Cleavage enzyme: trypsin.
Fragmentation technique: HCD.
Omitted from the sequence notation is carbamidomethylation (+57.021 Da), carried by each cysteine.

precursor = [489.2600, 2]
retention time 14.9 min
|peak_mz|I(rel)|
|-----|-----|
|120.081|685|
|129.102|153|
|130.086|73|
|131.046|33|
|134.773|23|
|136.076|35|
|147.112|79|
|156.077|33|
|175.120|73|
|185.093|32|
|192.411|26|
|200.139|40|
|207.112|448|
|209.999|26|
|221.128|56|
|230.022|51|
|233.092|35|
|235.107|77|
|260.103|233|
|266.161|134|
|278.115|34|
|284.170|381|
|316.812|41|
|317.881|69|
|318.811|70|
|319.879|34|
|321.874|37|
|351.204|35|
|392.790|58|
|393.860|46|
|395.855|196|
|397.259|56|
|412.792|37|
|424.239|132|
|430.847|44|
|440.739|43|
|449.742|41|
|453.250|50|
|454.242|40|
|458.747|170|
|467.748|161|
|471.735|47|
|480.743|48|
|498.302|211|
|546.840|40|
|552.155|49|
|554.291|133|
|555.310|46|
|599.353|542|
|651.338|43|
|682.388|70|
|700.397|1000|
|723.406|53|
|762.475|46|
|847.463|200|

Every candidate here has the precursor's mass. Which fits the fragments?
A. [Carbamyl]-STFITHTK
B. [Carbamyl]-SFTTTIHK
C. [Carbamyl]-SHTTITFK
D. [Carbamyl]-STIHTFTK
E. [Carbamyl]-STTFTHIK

B, i.e. [Carbamyl]-SFTTTIHK. Count of matched b and y ions: 5 for A, 10 for B, 4 for C, 4 for D and 6 for E.

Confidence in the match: fairly confident, 90%
Fragment matches: 120.081 -> imm F; 129.102 -> y1-H2O; 130.086 -> y1-NH3; 131.046 -> b1; 147.112 -> y1; 260.103 -> b2-H2O; 266.161 -> y2-H2O; 278.115 -> b2; 284.170 -> y2; 397.259 -> y3; 424.239 -> y7^2; 480.743 -> parent-NH3^2; 498.302 -> y4; 599.353 -> y5; 682.388 -> y6-H2O; 700.397 -> y6; 847.463 -> y7